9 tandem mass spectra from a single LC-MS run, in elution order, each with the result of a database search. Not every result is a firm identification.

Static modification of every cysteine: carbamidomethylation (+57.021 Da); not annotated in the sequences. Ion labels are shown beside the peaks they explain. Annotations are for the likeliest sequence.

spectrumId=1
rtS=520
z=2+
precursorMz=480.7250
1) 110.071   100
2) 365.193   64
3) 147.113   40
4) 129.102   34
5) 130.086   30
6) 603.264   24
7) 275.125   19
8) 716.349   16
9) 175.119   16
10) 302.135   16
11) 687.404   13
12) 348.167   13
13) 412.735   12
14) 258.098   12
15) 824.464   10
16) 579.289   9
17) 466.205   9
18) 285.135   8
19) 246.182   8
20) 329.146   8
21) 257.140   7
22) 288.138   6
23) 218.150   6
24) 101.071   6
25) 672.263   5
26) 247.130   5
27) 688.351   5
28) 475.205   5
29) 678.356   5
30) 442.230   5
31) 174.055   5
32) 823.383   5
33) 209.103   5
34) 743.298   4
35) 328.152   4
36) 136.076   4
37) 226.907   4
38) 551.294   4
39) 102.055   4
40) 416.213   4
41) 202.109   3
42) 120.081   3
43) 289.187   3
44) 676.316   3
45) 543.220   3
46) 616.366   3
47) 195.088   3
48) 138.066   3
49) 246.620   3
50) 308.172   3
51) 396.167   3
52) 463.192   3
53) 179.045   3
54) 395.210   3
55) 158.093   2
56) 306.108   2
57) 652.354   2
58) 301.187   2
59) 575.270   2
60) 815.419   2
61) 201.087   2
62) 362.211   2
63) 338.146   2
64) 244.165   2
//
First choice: unidentified

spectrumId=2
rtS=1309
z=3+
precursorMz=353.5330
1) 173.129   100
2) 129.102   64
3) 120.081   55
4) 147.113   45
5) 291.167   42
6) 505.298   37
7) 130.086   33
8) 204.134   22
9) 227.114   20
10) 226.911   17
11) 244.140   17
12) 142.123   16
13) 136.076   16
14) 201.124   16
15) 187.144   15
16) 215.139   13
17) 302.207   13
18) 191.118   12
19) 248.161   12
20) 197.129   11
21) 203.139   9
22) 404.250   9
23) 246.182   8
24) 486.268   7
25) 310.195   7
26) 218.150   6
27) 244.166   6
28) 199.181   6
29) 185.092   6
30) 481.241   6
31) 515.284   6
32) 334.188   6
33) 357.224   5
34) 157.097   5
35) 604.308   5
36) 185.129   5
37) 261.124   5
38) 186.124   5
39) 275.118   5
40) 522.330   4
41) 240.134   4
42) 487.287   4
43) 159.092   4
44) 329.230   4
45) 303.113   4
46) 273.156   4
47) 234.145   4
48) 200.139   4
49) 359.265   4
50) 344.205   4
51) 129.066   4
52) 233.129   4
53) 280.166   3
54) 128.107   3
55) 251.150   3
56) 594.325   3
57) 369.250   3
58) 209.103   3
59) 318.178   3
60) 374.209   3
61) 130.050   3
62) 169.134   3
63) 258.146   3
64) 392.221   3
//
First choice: not identified

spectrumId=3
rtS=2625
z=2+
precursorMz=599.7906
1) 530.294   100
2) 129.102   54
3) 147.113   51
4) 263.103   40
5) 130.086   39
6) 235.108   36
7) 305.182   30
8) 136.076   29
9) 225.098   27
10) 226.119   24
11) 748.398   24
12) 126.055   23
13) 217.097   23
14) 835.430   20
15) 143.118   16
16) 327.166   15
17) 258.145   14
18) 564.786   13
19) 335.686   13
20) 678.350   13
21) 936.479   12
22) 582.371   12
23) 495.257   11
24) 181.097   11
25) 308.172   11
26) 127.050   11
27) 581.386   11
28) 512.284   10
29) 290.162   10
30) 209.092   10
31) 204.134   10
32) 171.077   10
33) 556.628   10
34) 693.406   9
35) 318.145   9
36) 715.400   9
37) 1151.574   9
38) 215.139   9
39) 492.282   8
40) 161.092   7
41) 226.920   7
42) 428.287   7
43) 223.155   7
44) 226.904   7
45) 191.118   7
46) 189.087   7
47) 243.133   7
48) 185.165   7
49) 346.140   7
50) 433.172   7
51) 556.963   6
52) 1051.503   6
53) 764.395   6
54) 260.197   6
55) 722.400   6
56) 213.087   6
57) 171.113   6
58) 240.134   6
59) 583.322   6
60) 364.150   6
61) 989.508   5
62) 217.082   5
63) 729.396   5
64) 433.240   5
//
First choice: none found

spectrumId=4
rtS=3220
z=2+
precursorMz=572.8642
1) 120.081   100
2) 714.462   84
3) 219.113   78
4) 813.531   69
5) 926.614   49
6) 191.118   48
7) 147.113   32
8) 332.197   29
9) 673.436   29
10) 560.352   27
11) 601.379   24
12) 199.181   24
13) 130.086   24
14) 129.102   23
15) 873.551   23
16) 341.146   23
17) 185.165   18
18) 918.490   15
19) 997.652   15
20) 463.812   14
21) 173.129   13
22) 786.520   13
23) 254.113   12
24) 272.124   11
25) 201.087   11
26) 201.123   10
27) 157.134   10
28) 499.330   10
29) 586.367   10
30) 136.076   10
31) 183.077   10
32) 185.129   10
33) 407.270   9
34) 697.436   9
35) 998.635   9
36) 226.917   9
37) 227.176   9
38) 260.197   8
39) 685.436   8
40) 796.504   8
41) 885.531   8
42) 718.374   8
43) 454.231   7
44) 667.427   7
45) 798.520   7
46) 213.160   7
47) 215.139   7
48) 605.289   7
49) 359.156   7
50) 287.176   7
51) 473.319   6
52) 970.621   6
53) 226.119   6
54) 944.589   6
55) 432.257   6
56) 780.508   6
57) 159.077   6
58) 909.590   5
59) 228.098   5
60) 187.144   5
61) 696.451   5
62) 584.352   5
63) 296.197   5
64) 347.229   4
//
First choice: unknown

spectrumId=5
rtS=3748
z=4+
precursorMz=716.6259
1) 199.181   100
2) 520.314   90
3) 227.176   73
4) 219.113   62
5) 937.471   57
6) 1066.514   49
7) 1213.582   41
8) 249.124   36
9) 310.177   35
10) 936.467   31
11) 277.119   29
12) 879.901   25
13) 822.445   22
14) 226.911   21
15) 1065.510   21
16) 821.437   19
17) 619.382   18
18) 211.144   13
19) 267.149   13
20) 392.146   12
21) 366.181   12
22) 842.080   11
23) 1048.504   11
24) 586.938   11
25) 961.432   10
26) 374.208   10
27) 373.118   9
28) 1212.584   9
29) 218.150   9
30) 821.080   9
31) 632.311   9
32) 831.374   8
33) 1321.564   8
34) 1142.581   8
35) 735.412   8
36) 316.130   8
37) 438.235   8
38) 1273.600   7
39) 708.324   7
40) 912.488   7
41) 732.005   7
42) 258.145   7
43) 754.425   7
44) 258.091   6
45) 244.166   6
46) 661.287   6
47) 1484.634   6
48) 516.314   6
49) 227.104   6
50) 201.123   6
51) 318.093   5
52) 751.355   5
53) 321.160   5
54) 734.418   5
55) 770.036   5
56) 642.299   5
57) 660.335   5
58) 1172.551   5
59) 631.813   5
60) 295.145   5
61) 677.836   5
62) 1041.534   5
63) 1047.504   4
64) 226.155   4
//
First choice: no reliable match

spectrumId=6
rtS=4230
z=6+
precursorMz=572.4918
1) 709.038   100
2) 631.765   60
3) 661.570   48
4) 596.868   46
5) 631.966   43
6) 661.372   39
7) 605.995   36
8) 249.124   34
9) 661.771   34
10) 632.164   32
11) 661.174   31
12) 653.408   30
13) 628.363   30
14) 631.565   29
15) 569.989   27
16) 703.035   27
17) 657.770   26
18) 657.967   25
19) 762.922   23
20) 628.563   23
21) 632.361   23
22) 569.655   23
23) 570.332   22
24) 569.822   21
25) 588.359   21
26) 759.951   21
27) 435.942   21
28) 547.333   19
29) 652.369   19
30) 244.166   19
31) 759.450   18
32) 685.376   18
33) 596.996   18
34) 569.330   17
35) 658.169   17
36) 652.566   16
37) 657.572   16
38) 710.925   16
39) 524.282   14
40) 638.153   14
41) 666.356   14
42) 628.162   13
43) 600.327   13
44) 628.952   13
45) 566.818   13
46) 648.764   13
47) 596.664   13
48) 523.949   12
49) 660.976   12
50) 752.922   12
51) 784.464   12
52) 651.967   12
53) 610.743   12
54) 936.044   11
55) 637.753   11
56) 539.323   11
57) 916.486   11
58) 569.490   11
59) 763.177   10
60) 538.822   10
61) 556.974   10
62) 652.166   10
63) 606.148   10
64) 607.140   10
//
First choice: unidentified

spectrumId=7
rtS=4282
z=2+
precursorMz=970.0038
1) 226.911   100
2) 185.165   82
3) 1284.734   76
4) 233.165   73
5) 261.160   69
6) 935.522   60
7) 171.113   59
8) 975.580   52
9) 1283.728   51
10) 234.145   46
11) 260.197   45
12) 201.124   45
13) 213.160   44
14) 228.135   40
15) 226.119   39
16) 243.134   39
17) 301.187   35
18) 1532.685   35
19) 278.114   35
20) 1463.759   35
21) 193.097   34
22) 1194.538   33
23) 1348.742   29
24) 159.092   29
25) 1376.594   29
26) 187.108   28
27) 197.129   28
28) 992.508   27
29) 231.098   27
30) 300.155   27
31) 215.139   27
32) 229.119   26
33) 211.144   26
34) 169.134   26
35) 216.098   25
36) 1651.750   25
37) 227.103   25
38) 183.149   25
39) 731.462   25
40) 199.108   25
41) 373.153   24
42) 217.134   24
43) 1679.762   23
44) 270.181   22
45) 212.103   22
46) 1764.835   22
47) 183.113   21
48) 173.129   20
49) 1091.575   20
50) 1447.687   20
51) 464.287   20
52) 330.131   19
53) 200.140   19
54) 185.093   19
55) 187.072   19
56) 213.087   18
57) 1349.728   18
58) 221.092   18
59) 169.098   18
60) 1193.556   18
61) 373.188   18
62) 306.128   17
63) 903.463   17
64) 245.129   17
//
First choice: none found

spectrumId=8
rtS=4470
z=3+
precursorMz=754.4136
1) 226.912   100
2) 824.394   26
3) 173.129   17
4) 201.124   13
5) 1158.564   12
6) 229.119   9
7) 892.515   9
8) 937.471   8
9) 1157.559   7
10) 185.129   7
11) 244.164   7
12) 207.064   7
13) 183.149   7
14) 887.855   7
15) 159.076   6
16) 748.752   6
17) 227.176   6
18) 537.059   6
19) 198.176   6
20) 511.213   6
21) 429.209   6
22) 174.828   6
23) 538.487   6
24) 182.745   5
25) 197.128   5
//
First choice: no peptide assigned

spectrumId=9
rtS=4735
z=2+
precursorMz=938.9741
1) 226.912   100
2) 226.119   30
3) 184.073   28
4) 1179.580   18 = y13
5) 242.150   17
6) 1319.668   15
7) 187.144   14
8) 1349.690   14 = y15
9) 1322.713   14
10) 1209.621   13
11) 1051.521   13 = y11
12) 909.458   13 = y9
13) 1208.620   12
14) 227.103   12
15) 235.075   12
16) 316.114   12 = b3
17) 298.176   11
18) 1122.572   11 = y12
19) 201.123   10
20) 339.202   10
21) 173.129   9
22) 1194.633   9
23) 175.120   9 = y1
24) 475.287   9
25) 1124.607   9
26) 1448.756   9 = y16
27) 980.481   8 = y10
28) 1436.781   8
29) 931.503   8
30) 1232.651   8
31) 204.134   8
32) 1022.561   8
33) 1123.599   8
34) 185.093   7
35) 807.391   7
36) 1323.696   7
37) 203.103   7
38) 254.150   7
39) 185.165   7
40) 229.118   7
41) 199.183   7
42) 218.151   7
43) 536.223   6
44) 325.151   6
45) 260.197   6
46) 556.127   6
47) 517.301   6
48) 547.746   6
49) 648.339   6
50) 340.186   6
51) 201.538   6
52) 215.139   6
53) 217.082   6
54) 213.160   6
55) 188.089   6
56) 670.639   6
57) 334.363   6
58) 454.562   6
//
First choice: DAEIVGLGAAAAAETAFGSR, probability 0.90
Modifications: none; Elemental formula: C80H129N23O29; Precursor mass error: +0.5 ppm; Protein: Non-muscle myosin II heavy chain (Q8SWQ7); Order not fixed by the main ion series: D1-E3, G6-L7, A12-S19

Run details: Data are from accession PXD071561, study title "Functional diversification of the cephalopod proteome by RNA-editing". Biological source: Doryteuthis pealeii. The study examines how extensive ADAR-mediated RNA editing in the squid Doryteuthis pealeii diversifies its proteome. Recoded peptides were measured by quantitative proteomics, together with acetylation, ADP-ribosylation and ubiquitin enrichments and matching abundance runs, to assess effects on protein stability, localization, modifications and activity. The peptides result from digestion with trypsin. Mass spectrometer: Orbitrap Exploris 480. Fragmentation method: HCD.